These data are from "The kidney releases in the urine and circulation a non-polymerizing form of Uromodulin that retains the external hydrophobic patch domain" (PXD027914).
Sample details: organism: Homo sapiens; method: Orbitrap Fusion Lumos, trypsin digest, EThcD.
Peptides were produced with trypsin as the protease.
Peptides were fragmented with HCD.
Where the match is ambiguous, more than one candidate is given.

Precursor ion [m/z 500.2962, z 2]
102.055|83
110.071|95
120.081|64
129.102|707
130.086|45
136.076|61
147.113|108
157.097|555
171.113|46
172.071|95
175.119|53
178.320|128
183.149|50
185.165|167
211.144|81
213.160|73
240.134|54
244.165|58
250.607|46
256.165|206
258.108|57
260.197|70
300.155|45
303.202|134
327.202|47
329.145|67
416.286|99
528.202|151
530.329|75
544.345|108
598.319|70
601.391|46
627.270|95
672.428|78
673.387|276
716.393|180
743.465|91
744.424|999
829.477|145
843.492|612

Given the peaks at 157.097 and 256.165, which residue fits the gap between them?
The residue mass of valine (V) is 99.068, which matches the gap of 99.068.

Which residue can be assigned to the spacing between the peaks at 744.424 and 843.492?
A gap of 99.068 fits valine (V), residue mass 99.068.

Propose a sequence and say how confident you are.
(+43.01)-IVAEQLGVK (85%)

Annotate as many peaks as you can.
147.11 is y1 +K | 303.20 is y3 +GV | 416.29 is y4 +L | 544.35 is y5 +Q | 673.39 is y6 +E | 744.42 is y7 +A | 843.49 is y8 +V | 157.10 is b1 +(+43.01)-I | 256.17 is b2 +V | 327.20 is b3 +A | 130.09 is y1-NH3 | 129.10 is a1 | 171.11 is internal VA | 258.11 is internal EQ | 300.16 is internal VAE | 329.15 is internal AEQ | 102.06 is immonium E

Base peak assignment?
The annotation at m/z 744.424 is y7, which stands for the last 7 residues (AEQLGVK), charge 1+.